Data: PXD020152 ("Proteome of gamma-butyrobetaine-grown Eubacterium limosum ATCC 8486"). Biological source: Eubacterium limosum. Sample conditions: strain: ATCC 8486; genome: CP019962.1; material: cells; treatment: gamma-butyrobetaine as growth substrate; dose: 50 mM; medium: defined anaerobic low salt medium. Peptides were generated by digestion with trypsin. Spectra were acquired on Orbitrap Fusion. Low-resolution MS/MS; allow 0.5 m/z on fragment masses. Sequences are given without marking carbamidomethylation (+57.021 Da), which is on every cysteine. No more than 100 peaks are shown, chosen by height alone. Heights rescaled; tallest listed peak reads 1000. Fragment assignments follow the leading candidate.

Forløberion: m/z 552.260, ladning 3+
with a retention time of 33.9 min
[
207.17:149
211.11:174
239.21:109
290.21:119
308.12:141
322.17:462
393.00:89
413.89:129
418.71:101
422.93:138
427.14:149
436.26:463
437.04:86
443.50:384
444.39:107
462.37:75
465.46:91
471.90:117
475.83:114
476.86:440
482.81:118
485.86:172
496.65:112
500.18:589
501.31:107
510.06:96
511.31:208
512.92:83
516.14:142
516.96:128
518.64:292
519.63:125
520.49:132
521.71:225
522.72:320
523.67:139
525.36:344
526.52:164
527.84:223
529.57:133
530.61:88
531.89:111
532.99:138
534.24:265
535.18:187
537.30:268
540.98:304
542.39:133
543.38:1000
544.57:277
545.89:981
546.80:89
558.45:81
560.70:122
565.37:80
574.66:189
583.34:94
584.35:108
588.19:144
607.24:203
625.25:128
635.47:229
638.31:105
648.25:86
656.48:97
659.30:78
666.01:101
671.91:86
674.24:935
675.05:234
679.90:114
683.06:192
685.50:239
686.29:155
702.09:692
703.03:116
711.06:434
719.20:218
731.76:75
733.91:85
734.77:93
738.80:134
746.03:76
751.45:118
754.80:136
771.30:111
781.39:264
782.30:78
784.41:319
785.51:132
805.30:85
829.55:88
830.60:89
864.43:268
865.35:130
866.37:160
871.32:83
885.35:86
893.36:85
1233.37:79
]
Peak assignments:
ion	m/z
y5	685.50
y6 +V	784.41
y7 +T	885.35
y7^2+	443.50
y12^2+	711.06
b6	607.24
b8 +YT	871.32
b8^2+	436.26
b9^2+ +V	485.86
b10^2+ +D	543.38
b13^2+ +FLY	754.80
b9-18^2+	476.86
b13-18^2+	746.03
a2	207.17
y6 13C	785.51
Match: AYGAEDYTVDFLYK
Certainty: fairly confident
Not ruled out: none
Chemical formula: C78H107N15O25 | Share of listed intensity explained: 22% | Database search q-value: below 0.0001 | Precursor neutral mass: 1653.758 Da | Residues whose order the peaks leave open: A1-Y2, G3-D6, F11-Y13